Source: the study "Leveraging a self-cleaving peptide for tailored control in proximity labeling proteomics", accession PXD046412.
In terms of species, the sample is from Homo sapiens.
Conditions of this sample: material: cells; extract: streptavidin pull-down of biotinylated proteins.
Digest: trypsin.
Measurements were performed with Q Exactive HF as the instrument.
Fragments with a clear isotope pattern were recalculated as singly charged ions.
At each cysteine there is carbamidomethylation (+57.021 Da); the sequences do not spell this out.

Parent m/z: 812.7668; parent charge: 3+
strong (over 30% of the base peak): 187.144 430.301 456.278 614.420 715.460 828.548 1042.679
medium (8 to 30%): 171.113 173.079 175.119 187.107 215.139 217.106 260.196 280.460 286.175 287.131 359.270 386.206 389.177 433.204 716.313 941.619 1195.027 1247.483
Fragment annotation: 260.196 y_2 | 359.270 y_3 | 430.301 y_4 | 614.420 y_6 | 715.460 y_7 | 828.548 y_8 | 1042.679 y_10 | 171.113 b_2 | 386.206 b_5 | 716.313 b_9 | 187.107 internal VS | 187.144 internal TL-CO | 215.139 internal TL | 286.175 internal LTA | 287.131 internal GASA
Interpretation: AVSGASAGDYSDAIETLLTAIAVIK
Posterior probability: 90%
Close rivals: none close
PTMs: none
Theoretical neutral mass: 2435.2795 Da
Mass error: -0.4 ppm
Intensity explained: 69%
Bond coverage: 10 of 24
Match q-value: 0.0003